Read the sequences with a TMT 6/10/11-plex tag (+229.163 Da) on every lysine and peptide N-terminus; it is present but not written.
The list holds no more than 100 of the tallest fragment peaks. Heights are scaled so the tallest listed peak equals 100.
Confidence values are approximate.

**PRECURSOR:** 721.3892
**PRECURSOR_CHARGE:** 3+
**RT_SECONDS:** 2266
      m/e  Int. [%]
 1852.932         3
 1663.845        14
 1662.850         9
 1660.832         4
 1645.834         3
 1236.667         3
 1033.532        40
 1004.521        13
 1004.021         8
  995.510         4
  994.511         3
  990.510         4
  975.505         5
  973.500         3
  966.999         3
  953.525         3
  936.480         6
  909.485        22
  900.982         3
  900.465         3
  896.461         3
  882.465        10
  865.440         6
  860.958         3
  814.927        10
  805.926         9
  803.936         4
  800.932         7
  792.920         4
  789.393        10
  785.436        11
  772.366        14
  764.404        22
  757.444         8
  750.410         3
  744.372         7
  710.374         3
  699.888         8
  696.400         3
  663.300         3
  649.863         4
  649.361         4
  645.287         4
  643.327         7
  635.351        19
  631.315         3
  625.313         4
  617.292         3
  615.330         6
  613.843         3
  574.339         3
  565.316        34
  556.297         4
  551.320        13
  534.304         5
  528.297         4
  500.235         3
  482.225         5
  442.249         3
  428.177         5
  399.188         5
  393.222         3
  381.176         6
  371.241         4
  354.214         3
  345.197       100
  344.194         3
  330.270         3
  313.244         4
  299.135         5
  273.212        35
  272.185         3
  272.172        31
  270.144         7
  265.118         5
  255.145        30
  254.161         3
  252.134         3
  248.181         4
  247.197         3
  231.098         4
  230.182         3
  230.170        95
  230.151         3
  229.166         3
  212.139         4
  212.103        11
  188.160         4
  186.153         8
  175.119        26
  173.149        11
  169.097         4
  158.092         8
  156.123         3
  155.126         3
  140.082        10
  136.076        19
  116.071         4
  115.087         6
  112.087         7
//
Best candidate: DPNSEKPATETYVPR
Probability: 99%
Monoisotopic mass: 2161.1421 Da
Precursor neutral mass: 2161.146 Da
Labelled peaks: 112.09 = imm. R-17, 136.08 = imm. Y, 158.09 = y1-17, 169.10 = internal PA, 175.12 = y1, 212.10 = internal PN, 230.17 = tag ion, 231.10 = internal TE, 252.13 = internal PAT-18, 254.16 = y2-18, 255.15 = y2-17, 265.12 = internal TY, 270.14 = internal PAT, 272.17 = y2, 299.14 = internal PNS, 345.20 = b1, 354.21 = y3-17, 371.24 = y3, 399.19 = internal PATE, 428.18 = internal PNSE, 442.25 = b2, 500.24 = internal PATET, 528.30 = a3, 534.30 = y4, 556.30 = b3, 565.32 = b6^2, 574.34 = internal SEK, 613.84 = b7^2, 615.33 = a4, 625.31 = b4-18, 635.35 = y5, 643.33 = b4, 649.36 = b8^2, 649.86 = b8^2+i, 663.30 = internal PATETY, 699.89 = b9^2, 744.37 = a5, 772.37 = b5, 785.44 = internal PNSEK, 803.94 = y12^2, 805.93 = b11-18^2, 814.93 = b11^2, 860.96 = y13^2, 865.44 = y7, 896.46 = b12^2, 909.49 = y14^2, 936.48 = y8, 1033.53 = y9

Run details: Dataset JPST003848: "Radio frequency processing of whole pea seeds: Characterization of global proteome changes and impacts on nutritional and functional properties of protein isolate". The sample was sourced from Lathyrus oleraceus subsp. oleraceus. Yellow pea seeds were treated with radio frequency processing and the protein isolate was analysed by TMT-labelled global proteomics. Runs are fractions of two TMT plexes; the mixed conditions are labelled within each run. Sample details: material: seed protein isolate. Protease used: trypsin. Spectra from Q Exactive, fragmentation method HCD.